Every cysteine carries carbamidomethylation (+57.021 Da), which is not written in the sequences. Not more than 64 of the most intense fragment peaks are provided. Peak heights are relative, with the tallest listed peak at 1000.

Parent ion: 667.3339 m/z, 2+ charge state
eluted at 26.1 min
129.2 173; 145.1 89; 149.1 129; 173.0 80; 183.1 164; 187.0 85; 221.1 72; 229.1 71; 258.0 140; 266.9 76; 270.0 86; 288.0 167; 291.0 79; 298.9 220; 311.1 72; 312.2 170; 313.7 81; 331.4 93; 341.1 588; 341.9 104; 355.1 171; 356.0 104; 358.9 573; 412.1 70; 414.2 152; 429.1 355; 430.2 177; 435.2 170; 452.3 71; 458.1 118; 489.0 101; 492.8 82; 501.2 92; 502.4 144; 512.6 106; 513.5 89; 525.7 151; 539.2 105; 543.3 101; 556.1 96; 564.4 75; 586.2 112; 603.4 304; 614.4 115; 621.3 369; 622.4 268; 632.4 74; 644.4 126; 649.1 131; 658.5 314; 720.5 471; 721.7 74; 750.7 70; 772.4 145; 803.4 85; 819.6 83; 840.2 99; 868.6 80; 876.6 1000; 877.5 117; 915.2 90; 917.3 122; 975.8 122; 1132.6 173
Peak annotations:
| m/z | ion |
|---|---|
| 291.0 | y3 |
| 435.2 | y5 |
| 564.4 | y6 |
| 621.3 | y7 |
| 311.1 | y7^2+ |
| 720.5 | y8 |
| 819.6 | y9 |
| 876.6 | y10 |
| 603.4 | y13^2+ |
| 129.2 | b2 |
| 258.0 | b3 |
| 358.9 | b4 |
| 458.1 | b5 |
| 614.4 | b7 |
| 187.0 | y2-NH3 |
| 341.1 | b4-H2O |
| 658.5 | p-H2O^2+ |
| 721.7 | y8 iso1 |
| 877.5 | y10 iso1 |
Possible peptides:
* AGETVGVVGESGSGK, probability 0.99
Modifications: none
Chemical formula: C54H92N16O23
Calculated monoisotopic mass: 1332.6521 Da
Mass error: +0.8 ppm
Share of listed intensity explained: 47%
Bonds covered: 10 of 14
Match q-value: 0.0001
Order not fixed by the main ion series: A1-G2, S11-G12, S13-K15

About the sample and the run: organism=Methylorubrum extorquens PA1. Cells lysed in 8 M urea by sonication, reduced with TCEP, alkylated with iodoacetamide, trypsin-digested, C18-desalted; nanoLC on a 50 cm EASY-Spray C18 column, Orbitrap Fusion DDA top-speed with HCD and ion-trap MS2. Sample conditions: strain: PA1; material: bacterial cells; setting: in planta (Arabidopsis thaliana phyllosphere). Proteins were digested with trypsin. The instrument in this experiment was Orbitrap Fusion; ions were fragmented by HCD. Expect fragment mass errors of up to 0.5 m/z.